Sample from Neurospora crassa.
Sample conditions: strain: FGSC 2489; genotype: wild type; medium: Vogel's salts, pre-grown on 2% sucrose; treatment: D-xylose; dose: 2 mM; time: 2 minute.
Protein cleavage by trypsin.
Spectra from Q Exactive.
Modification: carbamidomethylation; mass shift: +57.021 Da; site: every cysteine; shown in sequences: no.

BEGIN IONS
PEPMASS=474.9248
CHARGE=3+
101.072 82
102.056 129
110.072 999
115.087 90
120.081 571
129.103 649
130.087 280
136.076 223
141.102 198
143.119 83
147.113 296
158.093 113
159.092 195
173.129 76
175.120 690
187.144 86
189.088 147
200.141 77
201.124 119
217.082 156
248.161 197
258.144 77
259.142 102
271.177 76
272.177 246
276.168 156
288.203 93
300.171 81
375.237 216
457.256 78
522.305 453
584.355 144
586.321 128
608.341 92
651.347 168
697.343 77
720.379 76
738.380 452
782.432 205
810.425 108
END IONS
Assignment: AKEGSLVSEFVTR
Chance of being right: 99%
Theoretical neutral mass: 1421.7514 Da; Error: +0.8 ppm; Matched intensity: 39%; Cleavages seen: 8 of 12; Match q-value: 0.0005; Protein: Cystathionine beta-lyase (NCU00522, Q7SCL5); Organism: Neurospora crassa; Order not fixed by the main ion series: A1-K2, E3-L6
Peak assignments: 175.120 -> y1 +R, 276.168 -> y2 +T, 375.237 -> y3 +V, 522.305 -> y4 +F, 651.347 -> y5 +E, 738.380 -> y6 +S, 200.141 -> b2 +AK, 586.321 -> b6, 158.093 -> y1-NH3, 259.142 -> y2-NH3, 258.144 -> int. GSL, 102.056 -> E immonium, 120.081 -> F immonium